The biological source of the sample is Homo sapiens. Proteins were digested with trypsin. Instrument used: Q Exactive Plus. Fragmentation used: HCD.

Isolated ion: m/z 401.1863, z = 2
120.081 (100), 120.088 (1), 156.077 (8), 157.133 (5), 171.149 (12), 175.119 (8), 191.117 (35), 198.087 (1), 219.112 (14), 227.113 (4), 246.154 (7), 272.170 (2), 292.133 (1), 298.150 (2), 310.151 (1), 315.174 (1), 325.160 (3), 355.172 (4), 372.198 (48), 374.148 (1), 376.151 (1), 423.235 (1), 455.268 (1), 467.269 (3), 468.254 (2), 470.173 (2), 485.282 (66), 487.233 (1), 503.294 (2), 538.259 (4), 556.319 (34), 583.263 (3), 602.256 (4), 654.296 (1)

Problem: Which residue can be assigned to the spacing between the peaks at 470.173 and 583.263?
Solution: Gap 113.090: leucine or isoleucine (L/I), residue mass 113.084.

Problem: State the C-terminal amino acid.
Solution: Residue: arginine (R).

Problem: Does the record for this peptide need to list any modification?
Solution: Yes. On the peptide: phosphorylation on S5.

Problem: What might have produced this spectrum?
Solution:
  FAIGS(+79.97)AR - 99%

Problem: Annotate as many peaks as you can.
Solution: F immonium (120.081); y1 (175.119); a2 (191.117); b2 (219.112); y2 (246.154); y5^2 (292.133); y3-H3PO4 (315.174); y4-H3PO4 (372.198); y4 (470.173); y5-H3PO4 (485.282); y6-H3PO4 (556.319); y5 (583.263); y6 (654.296)

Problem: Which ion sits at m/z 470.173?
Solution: For m/z 470.173, the assignment is y4: the last 4 residues (GSAR), charge 1+.

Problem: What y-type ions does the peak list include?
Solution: y1, y2, y4, y5 and y6.

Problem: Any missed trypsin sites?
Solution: There are none.